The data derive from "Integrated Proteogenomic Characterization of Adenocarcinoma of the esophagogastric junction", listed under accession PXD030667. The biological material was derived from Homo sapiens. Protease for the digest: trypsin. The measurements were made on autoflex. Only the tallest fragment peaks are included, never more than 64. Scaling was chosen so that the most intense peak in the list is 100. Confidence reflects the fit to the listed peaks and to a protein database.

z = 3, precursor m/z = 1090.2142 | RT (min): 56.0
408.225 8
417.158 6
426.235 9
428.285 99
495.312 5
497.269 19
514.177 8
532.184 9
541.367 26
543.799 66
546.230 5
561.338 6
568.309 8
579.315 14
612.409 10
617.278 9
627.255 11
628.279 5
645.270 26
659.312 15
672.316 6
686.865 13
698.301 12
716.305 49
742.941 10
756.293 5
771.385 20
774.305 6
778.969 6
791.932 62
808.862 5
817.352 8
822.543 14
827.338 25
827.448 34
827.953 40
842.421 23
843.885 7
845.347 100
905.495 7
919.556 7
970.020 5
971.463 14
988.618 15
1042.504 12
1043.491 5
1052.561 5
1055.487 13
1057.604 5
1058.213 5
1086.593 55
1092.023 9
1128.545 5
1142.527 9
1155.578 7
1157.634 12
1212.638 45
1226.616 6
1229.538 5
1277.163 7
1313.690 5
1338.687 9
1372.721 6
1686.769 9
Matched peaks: 845.347 [b8] | 428.285 [y4] | 543.799 [y10++] | 791.932 [y15++] | 1086.593 [y10] | 716.305 [b7] | 1212.638 [y24++] | 827.953 [y16++ iso1] | 827.448 [y16++] | 645.270 [b6] | 541.367 [y5] | 827.338 [b8-H2O] | 497.269 [internal PLSQA] | 988.618 [y10-H3PO4] | 659.312 [internal PS(+79.97)PLAI] | 579.315 [y11++] | 822.543 [y8] | 1055.487 [b10] | 686.865 [y13++] | 1157.634 [y11] | 698.301 [b7-H2O] | 627.255 [b6-H2O] | 612.409 [y6] | 742.941 [y15-H3PO4++] | 426.235 [internal PLSQ] | 617.278 [a6] | 1142.527 [b11] | 532.184 [b5] | 1686.769 [b17] | 817.352 [a8] | 514.177 [b5-H2O] | 1277.163 [y25++] | 905.495 [y18++] | 417.158 [b4] | 1372.721 [y13] | 546.230 [internal PS(+79.97)PLA] | 1229.538 [b12] | 970.020 [y19++]
Peptide candidates:
#1 SEAEDLAEPLSSTEGVAPLSQAPS(+79.97)PLAIPAIK: 0.99
Elemental formula: C140H231N34O53P
Precursor mass error: +1.4 ppm
Cleavages seen: 19 of 31
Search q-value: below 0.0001
From protein: Nuclear factor related to kappa-B-binding protein (NFRKB, Q6P4R8)
Order not shown by the fragments: S1-E4, P9-L10, G15-V16, P18-L19, S20-Q21, P23-S24, P25-L26, P29-K32